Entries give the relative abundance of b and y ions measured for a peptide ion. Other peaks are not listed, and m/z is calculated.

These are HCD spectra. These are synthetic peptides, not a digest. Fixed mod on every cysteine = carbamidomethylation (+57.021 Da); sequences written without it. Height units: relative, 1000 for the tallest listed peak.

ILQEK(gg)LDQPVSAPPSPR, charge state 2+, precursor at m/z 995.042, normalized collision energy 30
175.12   10 = y1
227.18   50 = b2
272.17   100 = y2
355.23   80 = b3
359.20   20 = y3
456.26   70 = y4
484.28   60 = b4
553.31   1000 = y5
624.35   150 = y6
711.38   210 = y7
726.41   120 = b5
753.41   20 = y13^2
810.45   30 = y8
817.93   20 = y14^2
881.96   40 = y15^2
907.50   630 = y9
938.50   80 = y16^2
954.53   70 = b7
1035.56   230 = y10
1082.58   100 = b8
1150.59   310 = y11
1263.67   210 = y12
1278.71   20 = b10
1365.74   10 = b11
1436.77   50 = b12
1505.81   70 = y13
1634.85   40 = y14
1762.91   10 = y15

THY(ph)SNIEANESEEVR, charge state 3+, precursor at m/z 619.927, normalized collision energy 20
175.12   40 = y1
274.19   20 = y2
398.65   50 = b6^2
403.23   40 = y3
431.70   40 = y7^2
463.18   180 = b7^2
467.22   40 = y8^2
498.69   60 = b8^2
531.74   10 = y9^2
532.27   70 = y4
555.72   50 = b9^2
619.30   1000 = y5
663.75   20 = b11^2
683.22   50 = b5
748.35   90 = y6
796.30   110 = b6
862.39   130 = y7
925.35   110 = b7
933.43   110 = y8
996.38   70 = b8
1062.47   40 = y9

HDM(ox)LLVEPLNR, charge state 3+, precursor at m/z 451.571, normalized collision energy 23
175.12   20 = y1
250.15   330 = y4^2
257.11   20 = b4^2
289.16   80 = y2
313.65   200 = b5^2
363.19   60 = b6^2
364.21   10 = y6^2
400.13   70 = b3
402.25   60 = y3
427.71   10 = b7^2
499.30   1000 = y4
513.21   500 = b4
626.30   550 = b5
628.34   350 = y5
725.37   300 = b6
727.41   250 = y6
854.41   90 = b7

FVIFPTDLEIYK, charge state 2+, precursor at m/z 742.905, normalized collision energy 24
247.14   500 = b2
310.18   20 = y2
360.23   420 = b3
489.76   280 = y8^2
507.30   130 = b4
563.29   160 = y9^2
619.84   50 = y10^2
881.46   30 = y7
978.51   1000 = y8
1125.58   500 = y9
1238.67   330 = y10

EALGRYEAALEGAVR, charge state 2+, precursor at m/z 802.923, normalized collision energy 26
175.12   350 = y1
201.09   40 = b2
402.25   610 = y4
527.29   140 = b5
531.29   40 = y5
630.81   110 = b12^2
644.37   50 = y6
646.34   40 = y12^2
666.33   40 = b13^2
738.40   1000 = y14^2
786.45   350 = y8
819.40   270 = b7
890.44   40 = b8
915.49   170 = y9
961.47   50 = b9
1074.56   80 = b10
1078.55   270 = y10
1203.60   490 = b11
1331.66   80 = b13
1430.73   170 = b14

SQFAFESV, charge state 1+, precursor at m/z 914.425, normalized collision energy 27
118.09   20 = y1
205.12   120 = y2
216.10   790 = b2
334.16   80 = y3
363.17   1000 = b3
434.20   800 = b4
481.23   120 = y4
552.27   50 = y5
581.27   300 = b5
699.33   110 = y6
710.31   210 = b6
797.35   60 = b7

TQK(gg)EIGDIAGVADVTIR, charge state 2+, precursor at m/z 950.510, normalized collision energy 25
175.12   70 = y1
230.11   90 = b2
288.20   40 = y2
389.25   140 = y3
472.25   280 = b3
488.32   120 = y4
601.29   240 = b4
603.35   80 = y5
674.38   360 = y6
714.38   350 = b5
773.45   90 = y7
830.47   380 = y8
835.96   530 = y15^2
886.43   200 = b7
899.99   60 = y16^2
901.51   510 = y9
999.51   240 = b8
1014.59   250 = y10
1129.62   190 = y11
1186.64   1000 = y12
1226.64   150 = b11
1299.73   410 = y13
1412.70   60 = b13
1428.77   300 = y14
1511.77   60 = b14
1670.91   50 = y15

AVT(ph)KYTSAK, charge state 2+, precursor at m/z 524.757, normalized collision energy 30
147.11   580 = y1
171.11   380 = b2
218.15   210 = y2
305.18   230 = y3
349.20   50 = y6^2
352.13   110 = b3
406.23   280 = y4
439.70   90 = y7^2
480.22   70 = b4
489.24   60 = y8^2
569.29   1000 = y5
643.29   70 = b5
697.39   600 = y6
831.36   30 = b7
878.40   130 = y7
902.40   30 = b8

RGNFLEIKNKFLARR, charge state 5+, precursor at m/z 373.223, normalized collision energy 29
175.12   617 = y1
214.13   192 = b2
258.17   64 = y4^2
302.19   21 = y7^3
328.17   1000 = b3
331.71   149 = y5^2
344.89   128 = y8^3
382.58   234 = y9^3
395.76   213 = y6^2
402.26   43 = y3
425.59   128 = y10^3
452.78   702 = y7^2
463.29   277 = y11^3
475.24   958 = b4
512.31   43 = y12^3
515.34   43 = y4
516.82   936 = y8^2
573.37   426 = y9^2
588.33   43 = b5
637.89   213 = y10^2
662.41   43 = y5